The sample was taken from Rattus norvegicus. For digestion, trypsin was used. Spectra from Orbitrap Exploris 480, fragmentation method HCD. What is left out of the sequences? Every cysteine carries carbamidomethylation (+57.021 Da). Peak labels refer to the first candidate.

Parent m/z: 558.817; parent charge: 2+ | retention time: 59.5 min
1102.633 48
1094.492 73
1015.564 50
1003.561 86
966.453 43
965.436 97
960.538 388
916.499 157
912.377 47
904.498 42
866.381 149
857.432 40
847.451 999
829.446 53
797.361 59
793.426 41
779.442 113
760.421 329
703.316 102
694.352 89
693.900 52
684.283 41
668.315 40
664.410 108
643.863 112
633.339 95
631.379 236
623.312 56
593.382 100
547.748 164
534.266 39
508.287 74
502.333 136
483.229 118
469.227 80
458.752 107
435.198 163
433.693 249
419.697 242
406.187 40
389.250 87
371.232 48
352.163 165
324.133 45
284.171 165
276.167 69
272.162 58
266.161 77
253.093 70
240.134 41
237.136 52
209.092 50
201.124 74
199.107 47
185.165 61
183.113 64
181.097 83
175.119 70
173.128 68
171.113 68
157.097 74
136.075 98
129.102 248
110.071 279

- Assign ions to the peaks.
  129.102  a2
157.097  b2
175.119  y1
276.167  y2
389.250  y3
502.333  y4
631.379  y5
760.421  y6
829.446  y7-H2O
847.451  y7
960.538  y8

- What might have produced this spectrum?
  {"GVLSEELLTR": 0.99}

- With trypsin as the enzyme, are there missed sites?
  Zero.

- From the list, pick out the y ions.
  y1, y2, y3, y4, y5, y6, y7 and y8.

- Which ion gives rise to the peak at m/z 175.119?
  Ion: y1. m/z: 175.119. Corresponds to the last residue (R), charge 1+.